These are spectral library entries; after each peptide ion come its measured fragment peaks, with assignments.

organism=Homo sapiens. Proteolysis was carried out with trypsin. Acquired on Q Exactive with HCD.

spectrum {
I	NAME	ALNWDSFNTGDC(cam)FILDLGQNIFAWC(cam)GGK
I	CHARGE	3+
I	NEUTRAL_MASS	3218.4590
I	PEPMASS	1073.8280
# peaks
1654.792 <21%>  1653.806 <17%>
1578.769 <12%>(y14)  1553.734 <19%>
1552.767 <14%>  1466.715 <21%>
1465.683 <19%>(y13)  1461.613 <9%>
1350.677 <22%>(y12)  1246.506 <13%>
1237.575 <44%>(y11)  1222.672 <12%>
1221.631 <9%>  1220.540 <8%>(y11-NH3)
1180.549 <8%>(y10)  1170.058 <71%>
1169.555 <23%>  1161.050 <13%>
1092.606 <15%>  1052.493 <22%>(y9)
993.539 <29%>  988.421 <15%>
938.458 <20%>(y8)  879.528 <21%>
878.513 <37%>  834.389 <9%>(b7)
825.371 <71%>(y7)  791.479 <11%>
786.364 <9%>  768.352 <10%>
766.340 <11%>  692.411 <30%>
687.317 <8%>(b6)  685.317 <17%>
678.303 <54%>(y6)  667.266 <13%>
657.324 <8%>  607.265 <65%>(y5)
600.277 <11%>(b5)  579.327 <29%>
572.234 <15%>  544.242 <9%>
502.194 <8%>  491.218 <8%>
485.247 <8%>(b4)  457.254 <9%>(a4)
432.257 <37%>  425.166 <41%>
424.184 <11%>  421.186 <100%>(y4)
416.155 <11%>(int NWD)  413.215 <8%>(int LGQN)
391.161 <20%>  375.235 <10%>
342.203 <11%>(int ILD)  328.116 <12%>
310.139 <9%>  301.129 <16%>(int NW)
300.129 <9%>(int GQN)  299.170 <34%>(b3)
277.117 <20%>  276.134 <13%>
261.157 <49%>(y3)  228.134 <9%>(int LN)
}
Estimated probability: 0.99

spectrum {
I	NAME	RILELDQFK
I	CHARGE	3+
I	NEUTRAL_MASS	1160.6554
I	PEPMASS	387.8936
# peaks
662.400 <4%>  645.372 <4%>
582.334 <4%>  581.327 <4%>
554.336 <2%>  553.335 <2%>
537.264 <4%>(y4)  534.340 <13%>
512.318 <8%>(b4)  490.276 <2%>
489.303 <2%>  484.323 <3%>(a4)
472.325 <2%>  468.247 <4%>
435.272 <3%>  405.212 <2%>(y3-NH3)
383.276 <8%>(b3)  359.240 <15%>
355.283 <3%>(a3)  322.697 <2%>
312.157 <2%>  294.182 <4%>(y2)
288.202 <5%>  271.173 <3%>
270.193 <8%>(b2)  260.196 <2%>
244.165 <6%>  244.094 <4%>
242.198 <4%>(a2)  242.150 <4%>
226.156 <2%>  225.124 <2%>
215.140 <2%>  201.124 <2%>
197.128 <11%>  187.108 <3%>
185.165 <2%>  185.128 <3%>
175.119 <19%>  169.134 <6%>
159.113 <5%>  159.092 <2%>
158.093 <3%>  157.134 <6%>
157.109 <2%>  147.113 <10%>(y1)
147.044 <3%>  143.118 <4%>
136.076 <31%>  131.118 <7%>
130.086 <6%>(y1-NH3)  130.066 <2%>
129.102 <14%>(y1-H2O)  120.081 <12%>(imm(F))
119.049 <2%>  112.087 <2%>(imm(R-NH3))
110.072 <8%>  102.055 <9%>(imm(E))
101.071 <3%>(imm(Q))  91.055 <2%>
88.040 <2%>(imm(D))  86.097 <100%>(imm(L/I))
84.081 <12%>(imm(K-NH3))  84.045 <8%>(imm(E-H2O))
}
Estimated probability: 0.99